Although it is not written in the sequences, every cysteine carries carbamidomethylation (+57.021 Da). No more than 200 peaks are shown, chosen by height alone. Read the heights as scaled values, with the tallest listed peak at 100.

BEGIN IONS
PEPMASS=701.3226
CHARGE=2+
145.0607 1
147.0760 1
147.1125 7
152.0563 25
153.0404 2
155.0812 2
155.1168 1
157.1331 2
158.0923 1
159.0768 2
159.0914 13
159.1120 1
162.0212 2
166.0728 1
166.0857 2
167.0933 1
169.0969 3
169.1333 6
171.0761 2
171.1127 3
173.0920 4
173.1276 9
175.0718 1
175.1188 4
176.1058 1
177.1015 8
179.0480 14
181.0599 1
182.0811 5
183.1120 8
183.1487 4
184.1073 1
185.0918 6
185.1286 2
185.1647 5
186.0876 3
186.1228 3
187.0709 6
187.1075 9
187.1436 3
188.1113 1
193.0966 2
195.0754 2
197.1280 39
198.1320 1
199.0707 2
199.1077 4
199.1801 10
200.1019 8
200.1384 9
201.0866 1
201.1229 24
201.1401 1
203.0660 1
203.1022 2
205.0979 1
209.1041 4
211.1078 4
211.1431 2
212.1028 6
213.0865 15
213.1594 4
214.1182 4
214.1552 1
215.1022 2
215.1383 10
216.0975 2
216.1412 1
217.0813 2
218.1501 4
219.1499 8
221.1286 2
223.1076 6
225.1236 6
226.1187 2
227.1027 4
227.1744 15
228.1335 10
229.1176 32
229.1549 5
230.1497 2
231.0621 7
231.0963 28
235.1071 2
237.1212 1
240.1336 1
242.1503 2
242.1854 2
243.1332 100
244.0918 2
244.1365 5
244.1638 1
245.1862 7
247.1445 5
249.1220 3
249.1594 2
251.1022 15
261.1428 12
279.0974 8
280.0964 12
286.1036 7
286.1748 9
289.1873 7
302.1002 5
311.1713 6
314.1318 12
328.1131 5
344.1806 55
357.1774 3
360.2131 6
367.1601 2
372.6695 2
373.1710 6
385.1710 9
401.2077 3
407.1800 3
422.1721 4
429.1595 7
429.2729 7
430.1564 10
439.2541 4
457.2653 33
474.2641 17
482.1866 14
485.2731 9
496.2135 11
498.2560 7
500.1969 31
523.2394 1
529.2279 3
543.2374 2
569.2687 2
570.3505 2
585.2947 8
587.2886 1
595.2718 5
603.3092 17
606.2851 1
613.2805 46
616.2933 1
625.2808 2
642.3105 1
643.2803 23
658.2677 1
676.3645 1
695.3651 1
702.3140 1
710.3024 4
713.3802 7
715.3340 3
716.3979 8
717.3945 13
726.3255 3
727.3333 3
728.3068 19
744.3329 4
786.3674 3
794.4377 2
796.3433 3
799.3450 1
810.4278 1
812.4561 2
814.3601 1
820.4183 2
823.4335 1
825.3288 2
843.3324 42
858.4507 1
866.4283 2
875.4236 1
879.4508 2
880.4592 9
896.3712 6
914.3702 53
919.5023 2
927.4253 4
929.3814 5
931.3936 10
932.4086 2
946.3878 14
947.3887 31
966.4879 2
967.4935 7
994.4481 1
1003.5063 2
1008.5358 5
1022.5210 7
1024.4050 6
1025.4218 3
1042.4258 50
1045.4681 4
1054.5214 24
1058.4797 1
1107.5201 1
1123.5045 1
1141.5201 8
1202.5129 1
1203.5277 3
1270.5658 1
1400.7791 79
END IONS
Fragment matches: y2 261.1428 | y3 360.2131 | b2 213.0865 | b3 328.1131 | b4 429.1595 | b5 500.1969 | b6 613.2805 | b7 728.3068 | b8 843.3324 | b9 914.3702 | b10 1042.4258 | y2-H2O 243.1332 | b2-H2O 195.0754 | b5-H2O 482.1866 | b6-H2O 595.2718 | b7-H2O 710.3024 | b8-H2O 825.3288 | a2 185.0918 | internal TAI 286.1748 | internal PDT 314.1318 | internal QVE 357.1774 | internal PDTA 385.1710 | internal DDAQ 430.1564 | internal PDTAI 498.2560 | y2-H2O M+1 244.1365
Sequence: DPDTAIDDAQVEL
Probability: 0.98
Alternatives: none found
Calculated mass: 1400.6307 Da | Error: -0.1 ppm | Cleavages seen: 10 of 12 | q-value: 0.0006 | From protein: Annexin A5 (Anxa5, P48036) | Species: Mus musculus | Observed mass: 1400.631 Da | Order not shown by the fragments: D1-P2, E12-L13

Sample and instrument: The biological material was derived from Mus musculus. Sample conditions: strain: NOD; material: pancreatic islets. The digesting enzyme was trypsin. Acquisition was done on timsTOF. Multiply charged fragments may be listed at their singly charged m/z, since the data were charge-deconvoluted.